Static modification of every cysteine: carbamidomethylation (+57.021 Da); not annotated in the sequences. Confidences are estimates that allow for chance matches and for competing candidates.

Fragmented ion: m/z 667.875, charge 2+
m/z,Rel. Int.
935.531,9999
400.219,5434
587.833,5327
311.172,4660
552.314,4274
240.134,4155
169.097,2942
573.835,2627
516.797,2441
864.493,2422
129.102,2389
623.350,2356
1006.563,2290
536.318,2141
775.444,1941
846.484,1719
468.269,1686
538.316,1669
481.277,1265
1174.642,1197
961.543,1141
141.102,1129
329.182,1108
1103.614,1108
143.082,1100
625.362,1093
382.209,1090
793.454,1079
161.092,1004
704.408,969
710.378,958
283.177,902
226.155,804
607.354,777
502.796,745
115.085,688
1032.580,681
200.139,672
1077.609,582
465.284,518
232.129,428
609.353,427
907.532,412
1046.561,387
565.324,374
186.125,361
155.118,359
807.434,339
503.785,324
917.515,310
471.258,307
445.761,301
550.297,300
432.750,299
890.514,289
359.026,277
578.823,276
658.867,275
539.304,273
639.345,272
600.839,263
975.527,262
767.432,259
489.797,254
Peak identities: 141.102 is int AP-CO, 143.082 is y2-H2O+, 161.092 is y2+, 169.097 is int AP, 200.139 is b2+, 226.155 is int PK, 232.129 is y3+, 240.134 is int PAA, 311.172 is b3-H2O+, 329.182 is b3+, 382.209 is b4-H2O+, 400.219 is b4+, 432.750 is b9++, 465.284 is int PKPAA, 468.269 is b10++, 471.258 is y6+, 503.785 is y12++, 516.797 is b11++, 536.318 is int PKPAAA, 552.314 is b12++, 578.823 is b13-H2O++, 587.833 is b13++, 607.354 is b6-H2O+, 623.350 is b14++, 625.362 is b6+, 658.867 is p-H2O++, 704.408 is b7-H2O+, 710.378 is y9+, 775.444 is b8-H2O+, 793.454 is b8+, 846.484 is b9-H2O+, 864.493 is b9+, 907.532 is a10+, 917.515 is b10-H2O+, 935.531 is b10+, 1006.563 is y12+, 1032.580 is b11+, 1103.614 is b12+, 1174.642 is b13+
Proposed peptide: KAEAPKPAAAPAAAA (confidence 99%)
Calculated monoisotopic mass: 1333.7354 Da | Intensity explained: 81% | Bond coverage: 11 of 14 | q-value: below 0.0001 | Protein: Uncharacterized protein (SMACR_02671, A0A8S9A356) | Protein positions: 220-234 | Species: Sordaria macrospora | Order not fixed by the main ion series: K1-A2, P5-K6, P7-A8

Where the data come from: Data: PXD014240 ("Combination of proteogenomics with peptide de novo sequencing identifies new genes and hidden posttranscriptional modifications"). In terms of species, the sample is from Sordaria macrospora. Sample conditions: strain: R19027 (wild type); genotype: wild type; genome: PRJNA391581; material: mycelium; time: 7 days; medium: BMM liquid medium; method: trypsin digestion, pH 8. Digested with trypsin.